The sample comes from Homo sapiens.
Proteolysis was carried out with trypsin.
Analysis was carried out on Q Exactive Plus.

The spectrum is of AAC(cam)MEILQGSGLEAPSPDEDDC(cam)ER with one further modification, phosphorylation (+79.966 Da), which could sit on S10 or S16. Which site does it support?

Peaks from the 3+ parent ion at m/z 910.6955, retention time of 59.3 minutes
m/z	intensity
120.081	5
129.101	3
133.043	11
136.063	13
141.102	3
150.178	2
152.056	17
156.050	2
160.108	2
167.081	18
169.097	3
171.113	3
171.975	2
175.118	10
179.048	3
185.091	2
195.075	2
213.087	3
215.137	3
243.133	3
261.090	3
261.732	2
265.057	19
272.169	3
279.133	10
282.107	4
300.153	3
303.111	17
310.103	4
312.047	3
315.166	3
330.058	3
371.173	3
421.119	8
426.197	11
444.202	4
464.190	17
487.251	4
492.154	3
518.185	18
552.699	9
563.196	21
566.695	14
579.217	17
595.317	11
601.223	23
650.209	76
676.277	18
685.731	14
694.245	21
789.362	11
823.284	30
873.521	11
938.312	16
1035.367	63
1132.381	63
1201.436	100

S16 fits y10++ at 650.209 and y11++ at 685.731; the alternative, S10, fails to. The modification resides on S16; written in full, AAC(cam)MEILQGSGLEAPS(ph)PDEDDC(cam)ER.

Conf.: 0.99
Identified fragments: 133.043 (imm C(cam)), 141.102 (int. AP-CO), 169.097 (int. AP), 171.113 (int. GL), 175.118 (y1+), 185.091 (int. PD-CO), 213.087 (int. PD), 215.137 (int. EI-CO), 243.133 (int. EI), 261.090 (int. ME), 265.057 (int. PS(ph)), 300.153 (int. GLE), 303.111 (b3+), 315.166 (int. GSGL), 421.119 (int. C(cam)ME), 464.190 (y3+), 492.154 (int. AC(cam)ME), 518.185 (y8++), 552.699 (y9-H3PO4++), 563.196 (b5+), 579.217 (y4+), 601.223 (y10-H3PO4++), 650.209 (y10++), 676.277 (b6+), 685.731 (y11++), 694.245 (y5+), 789.362 (b7+), 823.284 (y6+), 938.312 (y7+), 1035.367 (y8+), 1201.436 (y10-H3PO4+)